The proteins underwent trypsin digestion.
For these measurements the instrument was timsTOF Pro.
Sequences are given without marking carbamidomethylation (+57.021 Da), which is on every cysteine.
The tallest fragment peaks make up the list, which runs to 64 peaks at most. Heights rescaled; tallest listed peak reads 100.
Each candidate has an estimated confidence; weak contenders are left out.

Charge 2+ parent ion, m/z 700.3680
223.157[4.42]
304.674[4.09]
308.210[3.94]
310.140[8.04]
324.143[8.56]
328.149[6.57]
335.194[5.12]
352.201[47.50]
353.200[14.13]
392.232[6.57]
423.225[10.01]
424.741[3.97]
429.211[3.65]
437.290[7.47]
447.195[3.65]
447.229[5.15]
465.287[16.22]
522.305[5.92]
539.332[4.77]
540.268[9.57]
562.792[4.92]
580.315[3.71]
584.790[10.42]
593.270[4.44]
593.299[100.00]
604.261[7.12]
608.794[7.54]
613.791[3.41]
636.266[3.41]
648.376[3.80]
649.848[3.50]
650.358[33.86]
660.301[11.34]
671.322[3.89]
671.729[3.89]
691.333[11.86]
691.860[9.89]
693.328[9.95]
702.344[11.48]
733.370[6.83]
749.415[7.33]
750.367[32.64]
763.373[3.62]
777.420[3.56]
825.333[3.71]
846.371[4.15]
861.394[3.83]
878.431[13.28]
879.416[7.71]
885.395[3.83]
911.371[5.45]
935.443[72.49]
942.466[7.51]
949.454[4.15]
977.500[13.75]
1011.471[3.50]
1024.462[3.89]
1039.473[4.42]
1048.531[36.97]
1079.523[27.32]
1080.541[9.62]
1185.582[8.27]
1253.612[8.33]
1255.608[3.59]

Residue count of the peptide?
It has 12 residues.

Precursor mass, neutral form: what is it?
Taking the proton mass 1.00728 off the m/z and then multiplying by 2 gives 1398.721 Da.

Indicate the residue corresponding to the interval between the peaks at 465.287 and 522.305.
A residue mass of 57.021, that of glycine (G), matches the observed gap of 57.018.

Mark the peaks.
593.299 y10²⁺ | 935.443 y8 | 352.201 b3 | 1048.531 y9 | 465.287 b4 | 977.500 b9 | 878.431 y7 | 584.790 y10-NH3²⁺ | 423.225 y3 | 691.860 parent-NH3²⁺ | 1253.612 b11 | 1185.582 y10 | 310.140 internal EPT-H2O | 437.290 a4 | 328.149 internal EPT | 522.305 b5 | 562.792 b10²⁺ | 861.394 y7-NH3 | 649.848 y11²⁺

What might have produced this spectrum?
TIHLGEPTQFEK (95%)

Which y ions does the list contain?
y3, y7, y8, y9, y10 and y11.

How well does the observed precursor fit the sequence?
m/z calculated: 700.3644. Resulting error: +5.1 ppm.